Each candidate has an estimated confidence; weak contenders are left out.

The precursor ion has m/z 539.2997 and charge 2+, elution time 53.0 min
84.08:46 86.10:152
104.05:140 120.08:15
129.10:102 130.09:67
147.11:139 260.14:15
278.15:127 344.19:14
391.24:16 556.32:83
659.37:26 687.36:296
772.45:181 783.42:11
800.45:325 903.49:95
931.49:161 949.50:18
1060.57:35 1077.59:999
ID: RTQGLMIMK [0.99]
Chemical formula: C45H84N14O12S2
Precursor error: +1.3 ppm
Bond coverage: 4 of 8
Organism: Homo sapiens
Order taken from the database: R1-L5
Identified fragments: precursor at 1077.59, b7 at 800.45, b6 at 687.36, a7 at 772.45, b8 at 931.49, imm L/I at 86.10, imm M at 104.05, y1 at 147.11, y2 at 278.15, y1-H2O at 129.10, a8 at 903.49, b5 at 556.32, y1-NH3 at 130.09, imm K-NH3 at 84.08, a6 at 659.37, y3 at 391.24, y2-H2O at 260.14, b6(2+) at 344.19, b7-NH3 at 783.42

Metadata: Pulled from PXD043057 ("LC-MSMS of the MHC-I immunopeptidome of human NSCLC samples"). Taxon: Homo sapiens. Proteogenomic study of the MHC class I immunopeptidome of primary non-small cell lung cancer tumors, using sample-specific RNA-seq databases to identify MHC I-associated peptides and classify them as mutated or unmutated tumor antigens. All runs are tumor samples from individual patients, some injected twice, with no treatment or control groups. Sample conditions: material: lung tumor tissue; clinical group: non-small cell lung carcinoma; extract: MHC class I immunoprecipitation (W6/32), eluted peptides. No protease was added before measurement. The mass spectrometer used for acquisition was orbitrap.